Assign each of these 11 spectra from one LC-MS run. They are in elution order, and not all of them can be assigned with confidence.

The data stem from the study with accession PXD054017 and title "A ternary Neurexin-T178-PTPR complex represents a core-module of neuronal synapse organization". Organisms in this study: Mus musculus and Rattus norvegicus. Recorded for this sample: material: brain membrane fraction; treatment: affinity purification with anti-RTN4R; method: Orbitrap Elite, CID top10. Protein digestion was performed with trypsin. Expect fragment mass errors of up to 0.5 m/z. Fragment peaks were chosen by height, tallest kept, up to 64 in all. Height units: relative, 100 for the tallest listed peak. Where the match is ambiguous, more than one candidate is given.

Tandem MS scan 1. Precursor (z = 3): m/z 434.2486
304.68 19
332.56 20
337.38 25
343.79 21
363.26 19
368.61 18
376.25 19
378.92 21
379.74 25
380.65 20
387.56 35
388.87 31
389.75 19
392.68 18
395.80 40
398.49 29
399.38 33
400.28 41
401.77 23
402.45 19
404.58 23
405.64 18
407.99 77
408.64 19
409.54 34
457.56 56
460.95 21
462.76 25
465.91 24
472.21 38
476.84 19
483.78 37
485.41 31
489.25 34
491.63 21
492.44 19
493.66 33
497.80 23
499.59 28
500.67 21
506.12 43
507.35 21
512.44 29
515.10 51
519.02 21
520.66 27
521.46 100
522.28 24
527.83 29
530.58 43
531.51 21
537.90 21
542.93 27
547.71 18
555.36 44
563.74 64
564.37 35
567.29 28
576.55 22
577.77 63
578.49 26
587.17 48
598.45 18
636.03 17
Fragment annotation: y7^2+ 407.99; b4 400.28; b9^2+ 457.56; b11^2+ 577.77; b7^2+ or y6^2+ 343.79
Leading candidate: (fo)-SGVQSKAARLQK
Match confidence: leaning
Close rivals: S(fo)GVQSKAARLQK - doubtful
The site of the modification is ambiguous.

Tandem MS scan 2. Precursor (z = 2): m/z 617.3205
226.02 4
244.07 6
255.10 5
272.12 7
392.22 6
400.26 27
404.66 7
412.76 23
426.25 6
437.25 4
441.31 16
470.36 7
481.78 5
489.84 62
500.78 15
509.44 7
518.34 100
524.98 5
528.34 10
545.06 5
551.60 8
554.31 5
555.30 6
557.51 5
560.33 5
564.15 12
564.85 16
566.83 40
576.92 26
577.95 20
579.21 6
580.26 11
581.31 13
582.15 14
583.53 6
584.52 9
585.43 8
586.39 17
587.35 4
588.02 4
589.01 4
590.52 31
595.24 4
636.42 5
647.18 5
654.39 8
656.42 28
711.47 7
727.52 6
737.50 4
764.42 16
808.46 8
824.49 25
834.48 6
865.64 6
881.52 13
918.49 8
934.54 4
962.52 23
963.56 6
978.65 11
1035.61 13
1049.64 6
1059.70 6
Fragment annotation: y4 470.36; y5 557.51; y6 654.39; y7 711.47; y8 808.46; y11 1049.64; b4 426.25; b6 580.26; b8 764.42; b11 1059.70; y6-H2O 636.42; a2 244.07; a10 934.54; y10 or b10 962.52
Leading candidate: (fo)-RSPGPGPSPTPR
Match confidence: doubtful
Close rivals: none close

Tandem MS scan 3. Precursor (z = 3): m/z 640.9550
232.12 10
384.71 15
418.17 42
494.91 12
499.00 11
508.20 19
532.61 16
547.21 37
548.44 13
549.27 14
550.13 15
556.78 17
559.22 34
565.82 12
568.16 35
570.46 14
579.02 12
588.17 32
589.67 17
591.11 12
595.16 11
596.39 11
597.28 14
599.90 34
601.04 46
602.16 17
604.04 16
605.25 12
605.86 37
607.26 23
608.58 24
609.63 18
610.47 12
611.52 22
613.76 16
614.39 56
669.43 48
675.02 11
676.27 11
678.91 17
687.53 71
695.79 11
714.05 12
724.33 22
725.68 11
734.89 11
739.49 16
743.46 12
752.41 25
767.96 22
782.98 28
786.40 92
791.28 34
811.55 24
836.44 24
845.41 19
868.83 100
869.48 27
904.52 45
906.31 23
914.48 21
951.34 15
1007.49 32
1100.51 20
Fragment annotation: y2 232.12; y4 418.17; y5 547.21; y6 676.27; y7 791.28; y8 906.31; y9 1007.49; y10^2+ 568.16; b7 786.40; b8 914.48; b9^2+ 508.20; b10^2+ 565.82; b13^2+ 752.41; b10-H2O^2+ 556.78; b11-H2O^2+ 614.39; b12-H2O^2+ 678.91; b13-H2O^2+ 743.46; b15-H2O^2+ 836.44; b15^2+ or y16-H2O^2+ 845.41
Leading candidate: (cam)-RIADSSVQTDDEEGEGR
Match confidence: tentative
Close rivals: RIAD(cam)SSVQTDDEEGEGR - doubtful
The site of the modification is ambiguous.

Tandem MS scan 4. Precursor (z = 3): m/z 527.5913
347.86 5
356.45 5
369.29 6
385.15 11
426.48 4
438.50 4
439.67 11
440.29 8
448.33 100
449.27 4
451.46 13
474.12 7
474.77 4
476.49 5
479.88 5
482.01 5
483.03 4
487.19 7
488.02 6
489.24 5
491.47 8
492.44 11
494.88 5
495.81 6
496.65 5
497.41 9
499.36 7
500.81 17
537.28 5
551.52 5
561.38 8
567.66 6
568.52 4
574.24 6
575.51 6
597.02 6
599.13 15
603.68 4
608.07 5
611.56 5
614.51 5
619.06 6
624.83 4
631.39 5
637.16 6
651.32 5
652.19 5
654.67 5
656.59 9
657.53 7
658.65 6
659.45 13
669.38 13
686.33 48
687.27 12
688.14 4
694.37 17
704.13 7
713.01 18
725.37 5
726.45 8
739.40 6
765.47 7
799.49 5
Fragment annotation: y3 491.47; y7^2+ 448.33; y9^2+ 599.13; y10^2+ 656.59; y11^2+ 713.01; b3 385.15; b5 686.33; b6 799.49; y5-NH3 694.37; b5-NH3 669.38; b5 iso1 687.27
Leading candidate: RLDE(cam)DLAGYC(cam)RR
Match confidence: doubtful
Close rivals: RLDED(cam)LAGYC(cam)RR - doubtful
The site of the modification is ambiguous.

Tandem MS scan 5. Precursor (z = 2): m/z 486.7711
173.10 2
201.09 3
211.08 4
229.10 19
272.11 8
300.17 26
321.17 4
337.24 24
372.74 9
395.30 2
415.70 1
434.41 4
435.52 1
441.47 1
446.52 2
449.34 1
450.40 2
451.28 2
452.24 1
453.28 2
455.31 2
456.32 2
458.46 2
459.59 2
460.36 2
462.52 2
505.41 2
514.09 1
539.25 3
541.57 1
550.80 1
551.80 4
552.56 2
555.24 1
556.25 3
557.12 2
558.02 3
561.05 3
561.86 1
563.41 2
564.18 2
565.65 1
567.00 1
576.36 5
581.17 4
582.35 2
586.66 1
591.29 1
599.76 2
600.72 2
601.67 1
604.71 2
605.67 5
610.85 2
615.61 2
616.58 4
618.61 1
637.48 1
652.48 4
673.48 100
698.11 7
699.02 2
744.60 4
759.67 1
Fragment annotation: y3 321.17; y4 434.41; y5 505.41; y6 576.36; y7 673.48; y7^2+ 337.24; y8 744.60; y8^2+ 372.74; b2 229.10; b3 300.17; b6 539.25; b7 652.48; b2-H2O 211.08; b5-H2O 450.40; a2 201.09; a3 272.11; y4 iso1 435.52
Leading candidate: (fo)-SLAPAAISSK
Match confidence: leaning
Close rivals: S(fo)LAPAAISSK - doubtful
The site of the modification is ambiguous.

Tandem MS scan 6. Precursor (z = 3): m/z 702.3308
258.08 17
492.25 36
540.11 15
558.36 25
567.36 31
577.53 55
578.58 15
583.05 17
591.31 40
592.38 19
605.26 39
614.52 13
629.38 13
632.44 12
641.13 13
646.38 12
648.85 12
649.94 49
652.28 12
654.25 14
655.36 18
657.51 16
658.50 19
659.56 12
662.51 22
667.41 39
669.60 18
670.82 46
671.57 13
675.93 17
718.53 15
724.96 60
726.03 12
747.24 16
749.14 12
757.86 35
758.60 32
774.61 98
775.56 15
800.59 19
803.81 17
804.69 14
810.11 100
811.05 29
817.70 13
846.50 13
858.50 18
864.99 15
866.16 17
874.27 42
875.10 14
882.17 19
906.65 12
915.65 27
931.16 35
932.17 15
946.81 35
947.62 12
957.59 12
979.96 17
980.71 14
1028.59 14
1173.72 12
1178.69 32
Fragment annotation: y4 591.31; y9^2+ 567.36; y12^2+ 724.96; y13^2+ 774.61; y14^2+ 810.11; y15^2+ 874.27; y16^2+ 931.16; b6 657.51; b14^2+ 757.86; b16^2+ 915.65; b17^2+ 979.96; y2-H2O 258.08; b16-H2O^2+ 906.65; y4 iso1 592.38
Leading candidate: (fo)-NTDKAVSVEAAERDWEEK
Match confidence: leaning
Close rivals: NT(fo)DKAVSVEAAERDWEEK - doubtful
The site of the modification is ambiguous.

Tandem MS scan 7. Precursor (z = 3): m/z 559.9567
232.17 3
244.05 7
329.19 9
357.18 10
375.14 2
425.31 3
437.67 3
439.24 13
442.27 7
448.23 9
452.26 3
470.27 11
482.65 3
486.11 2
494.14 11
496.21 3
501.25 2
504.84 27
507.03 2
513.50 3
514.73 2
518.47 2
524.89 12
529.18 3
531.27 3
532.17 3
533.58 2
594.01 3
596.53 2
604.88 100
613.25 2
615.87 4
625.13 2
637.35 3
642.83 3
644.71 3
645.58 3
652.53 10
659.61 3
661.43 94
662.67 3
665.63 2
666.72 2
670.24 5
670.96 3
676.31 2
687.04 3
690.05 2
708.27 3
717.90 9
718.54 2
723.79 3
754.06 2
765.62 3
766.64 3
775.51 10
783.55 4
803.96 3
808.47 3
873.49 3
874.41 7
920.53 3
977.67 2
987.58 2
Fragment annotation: y2 232.17; y4 501.25; y7^2+ 448.23; y8^2+ 504.84; y10^2+ 604.88; y11^2+ 661.43; y12^2+ 717.90; y13^2+ 775.51; y14^2+ 803.96; b3 244.05; b4 357.18; b5 470.27; b8 783.55; y7-H2O^2+ 439.24; y11-H2O^2+ 652.53; b5-H2O 452.26; a4 329.19
Leading candidate: AGDIITVLEQHPD(cam)GR
Match confidence: tentative
Close rivals: AGDIITVLEQH(cam)PDGR - doubtful; AGDIITVLE(cam)QHPDGR - doubtful
The site of the modification is ambiguous.

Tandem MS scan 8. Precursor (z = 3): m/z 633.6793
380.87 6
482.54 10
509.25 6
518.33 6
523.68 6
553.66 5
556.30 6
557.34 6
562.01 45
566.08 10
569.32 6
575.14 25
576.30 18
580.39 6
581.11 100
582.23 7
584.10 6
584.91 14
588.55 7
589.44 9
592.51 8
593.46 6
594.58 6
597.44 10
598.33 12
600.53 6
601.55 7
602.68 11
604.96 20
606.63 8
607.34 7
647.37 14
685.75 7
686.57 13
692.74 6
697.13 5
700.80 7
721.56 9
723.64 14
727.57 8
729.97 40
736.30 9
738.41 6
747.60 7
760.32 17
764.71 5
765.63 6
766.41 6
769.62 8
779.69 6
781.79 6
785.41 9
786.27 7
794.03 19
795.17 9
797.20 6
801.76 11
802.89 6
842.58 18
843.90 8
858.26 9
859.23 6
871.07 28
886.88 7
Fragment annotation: y5 647.37; y6 760.32; y10^2+ 566.08; y12^2+ 686.57; y13^2+ 729.97; y14^2+ 794.03; y15^2+ 842.58; y16^2+ 871.07; y16^3+ 581.11; y17^3+ 604.96
Leading candidate: SAGPQSQLLASVIAEK(cam)SR
Match confidence: tentative
Close rivals: SAGPQSQLLASVIAE(cam)KSR - doubtful
The site of the modification is ambiguous.

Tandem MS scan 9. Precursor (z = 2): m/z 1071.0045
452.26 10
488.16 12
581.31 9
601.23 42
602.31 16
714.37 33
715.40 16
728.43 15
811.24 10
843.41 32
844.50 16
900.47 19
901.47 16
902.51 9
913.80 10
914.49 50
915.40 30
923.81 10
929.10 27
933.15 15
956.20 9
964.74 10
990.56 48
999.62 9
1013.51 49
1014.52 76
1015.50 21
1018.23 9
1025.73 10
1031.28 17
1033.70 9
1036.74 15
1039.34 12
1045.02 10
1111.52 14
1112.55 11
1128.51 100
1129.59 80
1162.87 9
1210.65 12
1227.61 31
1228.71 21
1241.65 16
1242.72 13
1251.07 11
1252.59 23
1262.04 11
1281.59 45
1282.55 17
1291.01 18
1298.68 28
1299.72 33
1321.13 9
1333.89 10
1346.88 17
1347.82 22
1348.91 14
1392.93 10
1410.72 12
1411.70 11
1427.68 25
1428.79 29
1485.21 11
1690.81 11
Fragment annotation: y4 452.26; y5 581.31; y6 728.43; y8 900.47; y9 1014.52; y10 1128.51; y11 1227.61; y13 1427.68; y17^2+ 956.20; b4 488.16; b5 601.23; b6 714.37; b8 914.49; b9 1013.51; b11 1241.65; y10-NH3 1111.52; y7 or b7 843.41; b12-NH3 or y12-NH3 1281.59; y12 or b12 1298.68; b5 iso1 602.31; b6 iso1 715.40; b8 iso1 915.40; y9 iso1 1015.50; y10-NH3 iso1 1112.55; y10 iso1 1129.59; y11 iso1 1228.71; b11 iso1 1242.72
Leading candidate: (fo)-TTEQLIEAVNNGDFEAYAK
Match confidence: fairly confident
Close rivals: none close

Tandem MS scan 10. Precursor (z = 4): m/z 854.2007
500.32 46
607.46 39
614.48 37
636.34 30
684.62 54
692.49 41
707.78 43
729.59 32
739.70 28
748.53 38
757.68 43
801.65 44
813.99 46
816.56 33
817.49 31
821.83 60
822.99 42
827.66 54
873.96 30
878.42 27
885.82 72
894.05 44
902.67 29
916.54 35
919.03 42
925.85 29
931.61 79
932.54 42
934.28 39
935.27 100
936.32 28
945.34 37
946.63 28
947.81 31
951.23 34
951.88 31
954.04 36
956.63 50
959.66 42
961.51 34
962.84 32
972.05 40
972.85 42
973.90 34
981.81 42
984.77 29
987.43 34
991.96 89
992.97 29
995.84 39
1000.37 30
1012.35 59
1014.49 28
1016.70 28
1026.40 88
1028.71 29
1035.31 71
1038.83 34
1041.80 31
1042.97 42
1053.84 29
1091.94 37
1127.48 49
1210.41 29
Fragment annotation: y4 500.32; y5 614.48; y6 729.59; y7 816.56; y8 931.61; y17^2+ 951.23; y18^2+ 1000.37; y27^3+ 1014.49; b13^2+ 757.68; a9 1016.70; y8 iso1 932.54
Leading candidate: LFLKKPSETQELVQ(deam)QVLSLATQDSDNPDLR
Match confidence: tentative
Close rivals: LFLKKPSETQELVQQ(deam)VLSLATQDSDNPDLR - doubtful; LFLKKPSETQ(deam)ELVQQVLSLATQDSDNPDLR - doubtful
The site of the modification is ambiguous.

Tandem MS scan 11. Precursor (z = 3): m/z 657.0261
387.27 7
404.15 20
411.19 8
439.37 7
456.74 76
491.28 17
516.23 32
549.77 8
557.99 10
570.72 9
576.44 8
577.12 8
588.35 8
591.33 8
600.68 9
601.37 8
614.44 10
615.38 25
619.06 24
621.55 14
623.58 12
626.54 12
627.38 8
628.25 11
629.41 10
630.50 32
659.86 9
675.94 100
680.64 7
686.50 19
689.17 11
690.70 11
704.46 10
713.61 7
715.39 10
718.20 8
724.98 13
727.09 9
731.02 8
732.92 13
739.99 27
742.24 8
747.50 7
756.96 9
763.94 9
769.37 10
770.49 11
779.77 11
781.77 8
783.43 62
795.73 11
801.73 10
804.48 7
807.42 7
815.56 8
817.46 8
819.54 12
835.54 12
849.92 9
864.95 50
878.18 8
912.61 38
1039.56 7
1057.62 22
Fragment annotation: y3 387.27; y4 516.23; y5 615.38; y6 686.50; y7 815.56; y8 912.61; y8^2+ 456.74; y10^2+ 570.72; y12^2+ 675.94; y13^2+ 739.99; y14^2+ 783.43; y15^2+ 864.95; b3 404.15; b4 491.28; b9 1057.62; y13-H2O^2+ 731.02; b5-H2O 601.37; b9-H2O 1039.56
Leading candidate: (fo)-LVYSQPLDLPEAVEVIR
Match confidence: fairly confident
Close rivals: none close